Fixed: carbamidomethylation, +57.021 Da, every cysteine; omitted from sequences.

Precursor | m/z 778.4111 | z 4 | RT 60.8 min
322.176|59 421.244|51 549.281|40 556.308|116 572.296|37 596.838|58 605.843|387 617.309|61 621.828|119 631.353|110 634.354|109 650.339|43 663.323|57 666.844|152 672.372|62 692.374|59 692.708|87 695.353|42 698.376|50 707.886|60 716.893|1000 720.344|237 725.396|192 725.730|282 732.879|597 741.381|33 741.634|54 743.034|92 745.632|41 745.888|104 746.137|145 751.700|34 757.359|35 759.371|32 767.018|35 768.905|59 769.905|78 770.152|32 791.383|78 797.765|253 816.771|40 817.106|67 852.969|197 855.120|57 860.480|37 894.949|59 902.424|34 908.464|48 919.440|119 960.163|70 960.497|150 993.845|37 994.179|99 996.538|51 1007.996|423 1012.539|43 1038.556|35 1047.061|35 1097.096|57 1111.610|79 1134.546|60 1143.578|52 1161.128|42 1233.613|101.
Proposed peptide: AVKNLGLAGPEVEGRQVCITVQAGNCRTL
Match confidence: 90%
Elemental formula: C130H224N42O42S2 | Precursor error: +0.9 ppm | Intensity explained: 20% | Backbone bonds with an ion: 9 of 28 | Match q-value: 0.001 | From protein: Pherophorin domain-containing protein (CHLRE_24g755997v5, A0A2K3CN56)
Peak labels: y4 = 549.281, y5 = 663.323, b20³⁺ = 698.376, y6 = 720.344, y7 = 791.383, b23³⁺ = 797.765, b24³⁺ = 816.771, b24³⁺ iso1 = 817.106, y8 = 919.440, b27³⁺ = 960.163, b27³⁺ iso1 = 960.497, b28³⁺ = 993.845, b28³⁺ iso1 = 994.179, b19²⁺ = 996.538, b20-NH3²⁺ = 1038.556, b20²⁺ = 1047.061

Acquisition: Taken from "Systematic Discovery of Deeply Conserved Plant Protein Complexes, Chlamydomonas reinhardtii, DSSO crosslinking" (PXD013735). Sample species: Chlamydomonas reinhardtii. Experimental condition: run type: fraction series; strain: UTEX 90; material: whole-cell native extract; treatment: DSSO crosslinking (0.5 mM, 1 hour); extract: size exclusion chromatography fraction of native extract; fraction: SEC fraction 6. The digestion used chymotrypsin. Acquired on Orbitrap Fusion Lumos with CID.